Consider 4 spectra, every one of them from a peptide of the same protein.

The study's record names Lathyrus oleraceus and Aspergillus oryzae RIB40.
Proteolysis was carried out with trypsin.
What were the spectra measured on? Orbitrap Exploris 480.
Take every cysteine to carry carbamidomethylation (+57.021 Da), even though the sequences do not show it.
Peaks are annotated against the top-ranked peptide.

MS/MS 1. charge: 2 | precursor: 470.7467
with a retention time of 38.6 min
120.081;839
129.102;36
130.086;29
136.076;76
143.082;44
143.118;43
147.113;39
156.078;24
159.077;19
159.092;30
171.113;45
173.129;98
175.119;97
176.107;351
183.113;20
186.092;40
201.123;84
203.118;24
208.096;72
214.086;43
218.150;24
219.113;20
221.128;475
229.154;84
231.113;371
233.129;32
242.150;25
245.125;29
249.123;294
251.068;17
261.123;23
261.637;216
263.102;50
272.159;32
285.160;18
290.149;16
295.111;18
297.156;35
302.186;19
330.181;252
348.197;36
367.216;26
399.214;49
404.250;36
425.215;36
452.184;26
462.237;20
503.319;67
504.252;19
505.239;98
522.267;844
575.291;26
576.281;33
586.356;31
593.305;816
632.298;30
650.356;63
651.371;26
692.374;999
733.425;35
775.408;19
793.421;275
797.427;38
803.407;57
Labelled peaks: 120.081 [Imm-F]; 136.076 [Imm-Y]; 143.118 [internal-VA-CO]; 171.113 [internal-VA]; 173.129 [internal-TV-CO]; 175.119 [y1]; 183.113 [internal-TV-H2O]; 201.123 [internal-TV]; 221.128 [a2]; 231.113 [b2-H2O]; 233.129 [internal-PY-CO]; 245.125 [y2-NH3]; 249.123 [b2]; 261.123 [internal-PY]; 261.637 [y4^2+]; 272.159 [internal-TVA]; 297.156 [y5^2+]; 330.181 [b3-H2O]; 425.215 [y3]; 462.237 [prec-NH3^2+]; 504.252 [y4-H2O]; 505.239 [y4-NH3]; 522.267 [y4]; 575.291 [y5-H2O]; 576.281 [y5-NH3]; 593.305 [y5]; 692.374 [y6]; 775.408 [y7-H2O]; 793.421 [y7]
Possible sequences:
1) FTVAPYSR (0.99)

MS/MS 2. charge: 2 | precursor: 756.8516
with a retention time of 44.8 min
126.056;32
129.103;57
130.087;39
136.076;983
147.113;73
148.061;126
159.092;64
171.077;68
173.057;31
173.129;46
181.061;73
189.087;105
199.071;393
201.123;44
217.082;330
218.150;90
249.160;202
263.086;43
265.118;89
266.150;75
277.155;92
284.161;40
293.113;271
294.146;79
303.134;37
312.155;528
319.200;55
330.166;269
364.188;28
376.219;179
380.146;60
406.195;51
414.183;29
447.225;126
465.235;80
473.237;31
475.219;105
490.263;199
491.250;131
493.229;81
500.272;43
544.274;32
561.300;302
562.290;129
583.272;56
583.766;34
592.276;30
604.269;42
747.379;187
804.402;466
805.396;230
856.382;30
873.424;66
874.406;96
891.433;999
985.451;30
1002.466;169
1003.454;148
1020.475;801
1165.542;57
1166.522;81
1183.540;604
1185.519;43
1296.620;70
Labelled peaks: 129.103 [y1-H2O]; 130.087 [y1-NH3]; 136.076 [Imm-Y]; 147.113 [y1]; 159.092 [Imm-W]; 189.087 [a2]; 199.071 [b2-H2O]; 201.123 [y2-NH3]; 217.082 [b2]; 218.150 [y2]; 249.160 [internal-LY-CO]; 265.118 [internal-YE-CO]; 277.155 [internal-LY]; 293.113 [internal-YE]; 312.155 [b3-H2O]; 319.200 [y3]; 330.166 [b3]; 364.188 [internal-SLY]; 376.219 [y4]; 380.146 [internal-YES]; 406.195 [internal-LYE]; 465.235 [a4]; 473.237 [y5-NH3]; 475.219 [b4-H2O]; 490.263 [y5]; 493.229 [b4]; 544.274 [y6-NH3]; 561.300 [y6]; 583.272 [y11-H2O^2+]; 592.276 [y11^2+]; 747.379 [y7]; 804.402 [y8]; 873.424 [y9-H2O]; 874.406 [y9-NH3]; 891.433 [y9]; 1002.466 [y10-H2O]; 1003.454 [y10-NH3]; 1020.475 [y10]; 1166.522 [y11-NH3]; 1183.540 [y11]; 1296.620 [y12]
Possible sequences:
1) ESLYESGWANGTAK (0.99)

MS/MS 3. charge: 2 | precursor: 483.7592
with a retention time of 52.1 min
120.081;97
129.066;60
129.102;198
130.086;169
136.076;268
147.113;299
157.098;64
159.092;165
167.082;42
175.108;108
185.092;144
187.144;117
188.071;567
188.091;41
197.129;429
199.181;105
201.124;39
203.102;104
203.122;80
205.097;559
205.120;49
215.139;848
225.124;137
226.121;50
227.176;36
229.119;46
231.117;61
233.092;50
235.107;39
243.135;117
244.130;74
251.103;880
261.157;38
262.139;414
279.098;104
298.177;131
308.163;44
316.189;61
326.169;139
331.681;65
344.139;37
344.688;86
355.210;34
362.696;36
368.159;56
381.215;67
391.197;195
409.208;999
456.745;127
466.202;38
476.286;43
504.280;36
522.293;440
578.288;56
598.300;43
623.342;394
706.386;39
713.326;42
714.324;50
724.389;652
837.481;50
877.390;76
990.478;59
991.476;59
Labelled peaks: 120.081 [Imm-F]; 129.102 [y1-H2O]; 130.086 [y1-NH3]; 147.113 [y1]; 175.108 [internal-TT-CO]; 185.092 [internal-TT-H2O]; 203.102 [internal-TT]; 215.139 [a2]; 225.124 [b2-H2O]; 243.135 [b2]; 244.130 [y2-H2O]; 262.139 [y2]; 316.189 [a3]; 326.169 [b3-H2O]; 362.696 [y6^2+]; 391.197 [y3-H2O]; 409.208 [y3]; 504.280 [y4-H2O]; 522.293 [y4]; 623.342 [y5]; 724.389 [y6]; 837.481 [y7]
Possible sequences:
1) ELTTIFDK (0.99)

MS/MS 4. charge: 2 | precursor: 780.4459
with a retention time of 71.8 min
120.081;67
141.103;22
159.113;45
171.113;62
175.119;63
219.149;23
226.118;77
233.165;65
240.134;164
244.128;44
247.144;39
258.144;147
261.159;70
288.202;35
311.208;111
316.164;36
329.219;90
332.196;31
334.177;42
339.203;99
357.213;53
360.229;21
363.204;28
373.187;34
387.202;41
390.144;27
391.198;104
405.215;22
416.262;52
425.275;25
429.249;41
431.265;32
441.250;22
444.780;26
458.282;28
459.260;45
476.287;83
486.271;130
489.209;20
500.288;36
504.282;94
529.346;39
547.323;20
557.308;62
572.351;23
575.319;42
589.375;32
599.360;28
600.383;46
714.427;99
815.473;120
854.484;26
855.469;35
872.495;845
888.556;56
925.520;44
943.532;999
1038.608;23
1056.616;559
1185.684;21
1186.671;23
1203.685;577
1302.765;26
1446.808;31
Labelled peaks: 120.081 [Imm-F]; 171.113 [b2]; 175.119 [y1]; 219.149 [internal-VF-CO]; 226.118 [internal-GSV-H2O]; 233.165 [internal-FL-CO]; 240.134 [b3-H2O]; 244.128 [internal-GSV]; 247.144 [internal-VF]; 258.144 [b3]; 261.159 [internal-FL]; 288.202 [y2]; 316.164 [internal-SVF-H2O]; 329.219 [a4]; 332.196 [internal-FLA]; 334.177 [internal-SVF]; 339.203 [b4-H2O]; 357.213 [b4]; 360.229 [internal-VFL]; 391.198 [internal-GSVF]; 416.262 [y3]; 431.265 [internal-VFLA]; 476.287 [a5]; 486.271 [b5-H2O]; 504.282 [b5]; 529.346 [y4]; 599.360 [b6-H2O]; 600.383 [y5]; 714.427 [y6]; 815.473 [y7]; 854.484 [y8-H2O]; 855.469 [y8-NH3]; 872.495 [y8]; 925.520 [y9-H2O]; 943.532 [y9]; 1038.608 [y10-H2O]; 1056.616 [y10]; 1185.684 [y11-H2O]; 1203.685 [y11]; 1302.765 [y12]; 1446.808 [y14]
Possible sequences:
1) IGSVFLAGTNALQLR (0.99)

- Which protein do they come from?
  Fucose-specific lectin (fleA, Q2UNX8, Aspergillus oryzae).

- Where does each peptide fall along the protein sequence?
  ESLYESGWANGTAK (37-50), FTVAPYSR (104-111), IGSVFLAGTNALQLR (112-126), ELTTIFDK (201-208).

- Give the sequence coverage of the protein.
  45 of the 311 residues, or 14%.